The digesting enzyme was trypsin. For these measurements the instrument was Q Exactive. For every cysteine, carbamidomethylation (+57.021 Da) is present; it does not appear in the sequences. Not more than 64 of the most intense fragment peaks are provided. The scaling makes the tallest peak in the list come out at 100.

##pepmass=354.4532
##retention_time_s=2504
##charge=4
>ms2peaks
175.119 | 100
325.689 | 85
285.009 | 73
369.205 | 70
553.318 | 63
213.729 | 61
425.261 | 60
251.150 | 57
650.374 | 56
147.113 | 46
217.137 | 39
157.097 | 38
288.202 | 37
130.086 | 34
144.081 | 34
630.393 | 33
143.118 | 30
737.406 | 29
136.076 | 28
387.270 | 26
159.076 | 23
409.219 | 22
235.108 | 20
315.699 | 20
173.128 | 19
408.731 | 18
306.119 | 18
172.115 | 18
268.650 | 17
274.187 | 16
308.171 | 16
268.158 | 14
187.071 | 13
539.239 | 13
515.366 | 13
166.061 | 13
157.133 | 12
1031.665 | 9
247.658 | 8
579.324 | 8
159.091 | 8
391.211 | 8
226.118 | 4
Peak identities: int. GV 157.097; int. TG 159.076; y1+ 175.119; int. PQ 226.118; b2+ 251.150; y4-NH3++ 268.650; y2+ 288.202; y5++ 325.689; y6++ 369.205; b4-H2O+ 391.211; b4+ 409.219; y3+ 425.261; y4+ 553.318; b6+ 579.324; y5+ 650.374; y6+ 737.406
Candidate: IHTGLGVSPQHLR
Probability: 99%
Mods: none
Formula: C62H103N21O17
Bond coverage: 9 of 12
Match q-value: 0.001
Measured neutral mass: 1413.784 Da
Order not fixed by the main ion series: I1-H2, T3-G4, L5-G6